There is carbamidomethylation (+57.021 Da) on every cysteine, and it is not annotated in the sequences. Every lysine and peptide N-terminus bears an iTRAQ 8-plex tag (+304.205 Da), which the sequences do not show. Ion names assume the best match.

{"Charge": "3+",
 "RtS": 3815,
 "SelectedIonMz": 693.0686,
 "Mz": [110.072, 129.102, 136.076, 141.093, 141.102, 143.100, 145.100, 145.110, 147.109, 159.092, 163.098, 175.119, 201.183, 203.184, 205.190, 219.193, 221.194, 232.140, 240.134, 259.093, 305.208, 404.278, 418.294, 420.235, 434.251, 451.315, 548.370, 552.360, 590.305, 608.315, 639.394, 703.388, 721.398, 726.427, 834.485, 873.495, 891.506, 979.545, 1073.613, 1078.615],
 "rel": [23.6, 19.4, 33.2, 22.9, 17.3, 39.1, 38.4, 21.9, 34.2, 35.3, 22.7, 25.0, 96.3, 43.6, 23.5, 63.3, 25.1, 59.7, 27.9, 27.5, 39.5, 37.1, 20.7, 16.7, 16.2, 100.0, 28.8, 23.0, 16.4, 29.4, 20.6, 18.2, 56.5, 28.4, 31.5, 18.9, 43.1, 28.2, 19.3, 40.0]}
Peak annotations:
- 451.315: y1 +K
- 552.360: y2 +T
- 639.394: y3 +S
- 726.427: y4 +S
- 873.495: y5 +F
- 434.251: b1 +E
- 608.315: b3 +SS
- 721.398: b4 +I
- 834.485: b5 +I
- 891.506: b6 +G
- 590.305: b3-18
- 703.388: b4-18
- 1073.613: b8-18
- 305.208: tag ion
Candidates:
1. ESSIIGVTLFSSTK (99%)
Modified residues: only the fixed ones
Monoisotopic mass: 2076.1928 Da
Share of listed intensity explained: 35%
Bonds covered: 10 of 13
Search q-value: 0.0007
Protein match: Quinone oxidoreductase (CRYZ, Q08257)
Location: 263-276
Species: Homo sapiens

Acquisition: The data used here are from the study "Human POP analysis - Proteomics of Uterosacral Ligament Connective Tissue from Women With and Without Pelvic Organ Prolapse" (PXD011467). Species: Homo sapiens. Conditions of this sample: material: uterosacral ligament connective tissue. The proteins underwent trypsin digestion. MS/MS acquired on Q Exactive.